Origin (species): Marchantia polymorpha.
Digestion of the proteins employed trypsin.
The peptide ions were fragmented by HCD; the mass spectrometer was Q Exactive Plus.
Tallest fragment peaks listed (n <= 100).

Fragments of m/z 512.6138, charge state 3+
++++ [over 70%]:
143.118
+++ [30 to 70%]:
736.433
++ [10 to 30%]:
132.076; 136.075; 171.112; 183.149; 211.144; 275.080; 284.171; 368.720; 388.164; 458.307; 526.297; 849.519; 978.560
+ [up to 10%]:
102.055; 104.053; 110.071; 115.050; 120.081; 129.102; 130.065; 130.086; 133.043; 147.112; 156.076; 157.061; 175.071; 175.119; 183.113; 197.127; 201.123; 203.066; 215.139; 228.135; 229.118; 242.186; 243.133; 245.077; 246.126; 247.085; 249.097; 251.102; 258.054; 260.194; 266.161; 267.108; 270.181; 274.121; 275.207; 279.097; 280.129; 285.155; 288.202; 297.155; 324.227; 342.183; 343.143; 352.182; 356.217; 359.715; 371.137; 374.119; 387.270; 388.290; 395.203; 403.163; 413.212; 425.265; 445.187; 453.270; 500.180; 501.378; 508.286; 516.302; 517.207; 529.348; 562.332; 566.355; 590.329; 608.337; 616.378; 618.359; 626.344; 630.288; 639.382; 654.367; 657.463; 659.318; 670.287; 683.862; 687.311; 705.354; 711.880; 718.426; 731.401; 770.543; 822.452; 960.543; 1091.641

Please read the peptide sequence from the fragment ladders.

The 3+ precursor at m/z 512.6138 corresponds to a neutral mass of 1534.820 Da.

y series, reading in from the C-terminus, initial value water plus a proton (19.018):
y1 147.112: +128.094 = K
y2 284.171: +137.059 = H
y3 413.212: +129.041 = E
y4 526.297: +113.085 = L/I
y5 639.382: +113.085 = L/I
y6 736.433: +97.051 = P
y7 849.519: +113.086 = L/I
y8 978.560: +129.041 = E
y9 1091.641: +113.081 = L/I
Step from the final y ion to the whole peptide (MH+): 444.19 = a gap of unknown composition

Stepping through the b ions from the N-terminus, beginning from a proton (1.007):
b2 171.112: +170.105 = maybe A + V, or G + L/I; order not shown
b3 285.155: +114.043 = N
b4 445.187: +160.032 = C(+57.02)
b6 687.311: +242.124 = maybe E + L/I, or K + N; order not shown

So far the sequence reads <gap 170.105>NC[+57.0215]LELPLLEHK, with masses in place of the unread parts. L stands for leucine or isoleucine, which have the same mass.

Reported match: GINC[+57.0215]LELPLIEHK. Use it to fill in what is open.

Gap 170.105 -> GI (170.106)
The peptide's calculated mass is 1534.818 Da.

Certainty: 99%
Explained peaks: 147.112 -> y(1)+ | 284.171 -> y(2)+ | 413.212 -> y(3)+ | 526.297 -> y(4)+ | 639.382 -> y(5)+ | 736.433 -> y(6)+ | 368.720 -> y(6)++ | 849.519 -> y(7)+ | 425.265 -> y(7)++ | 978.560 -> y(8)+ | 1091.641 -> y(9)+ | 626.344 -> y(10)++ | 171.112 -> b(2)+ | 285.155 -> b(3)+ | 445.187 -> b(4)+ | 687.311 -> b(6)+ | 129.102 -> y(1)-H2O+ | 130.086 -> y(1)-NH3+ | 266.161 -> y(2)-H2O+ | 395.203 -> y(3)-H2O+ | 508.286 -> y(4)-H2O+ | 718.426 -> y(6)-H2O+ | 359.715 -> y(6)-H2O++ | 960.543 -> y(8)-H2O+ | 670.287 -> b(6)-NH3+ | 143.118 -> a(2)+ | 659.318 -> a(6)+ | 183.149 -> int(LP-CO) | 211.144 -> int(LP) | 215.139 -> int(LE-CO) | 228.135 -> int(IN) | 243.133 -> int(LE) | 246.126 -> int(C[+57.0215]L-CO) | 247.085 -> int(NC[+57.0215]-CO) | 249.097 -> int(EH-H2O) | 267.108 -> int(EH) | 274.121 -> int(C[+57.0215]L) | 275.080 -> int(NC[+57.0215]) | 324.227 -> int(LPL) | 356.217 -> int(LEL) | 388.164 -> int(INC[+57.0215]) | 403.163 -> int(C[+57.0215]LE) | 453.270 -> int(LELP) | 517.207 -> int(NC[+57.0215]LE) | 590.329 -> int(PLIEH) | 102.055 -> imm(E) | 110.071 -> imm(H) | 133.043 -> imm(C(cam))